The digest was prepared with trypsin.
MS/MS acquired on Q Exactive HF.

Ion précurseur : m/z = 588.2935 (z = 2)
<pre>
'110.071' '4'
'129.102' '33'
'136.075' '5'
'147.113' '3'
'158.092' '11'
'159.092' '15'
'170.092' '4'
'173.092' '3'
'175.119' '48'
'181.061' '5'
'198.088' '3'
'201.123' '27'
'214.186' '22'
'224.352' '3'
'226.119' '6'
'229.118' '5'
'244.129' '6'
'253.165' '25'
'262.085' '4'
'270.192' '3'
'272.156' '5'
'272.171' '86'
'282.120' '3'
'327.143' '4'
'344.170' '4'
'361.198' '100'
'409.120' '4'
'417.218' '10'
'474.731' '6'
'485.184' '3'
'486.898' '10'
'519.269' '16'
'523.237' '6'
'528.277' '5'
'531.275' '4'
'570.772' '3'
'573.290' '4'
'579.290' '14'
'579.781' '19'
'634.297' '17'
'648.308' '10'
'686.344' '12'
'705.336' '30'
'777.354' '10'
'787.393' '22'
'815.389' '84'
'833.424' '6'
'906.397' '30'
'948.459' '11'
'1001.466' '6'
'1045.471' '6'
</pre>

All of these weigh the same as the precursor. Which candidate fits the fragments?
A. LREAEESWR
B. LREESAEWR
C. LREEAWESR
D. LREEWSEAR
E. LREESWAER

B. The number of matched b and y ions is 7 for A, 10 for B, 7 for C, 7 for D and 7 for E.

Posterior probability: 99%
Annotation:
- y1-NH3+, 158.092
- W immonium, 159.092
- y1+, 175.119
- b2-NH3+, 253.165
- b2+, 270.192
- y2-NH3+, 344.170
- y2+, 361.198
- y8-NH3++, 523.237
- b4+, 528.277
- p-H2O++, 579.290
- p-NH3++, 579.781
- y5+, 648.308
- b6+, 686.344
- y6+, 777.354
- a7+, 787.393
- b7+, 815.389
- y7+, 906.397
- b8+, 1001.466
- y8-NH3+, 1045.471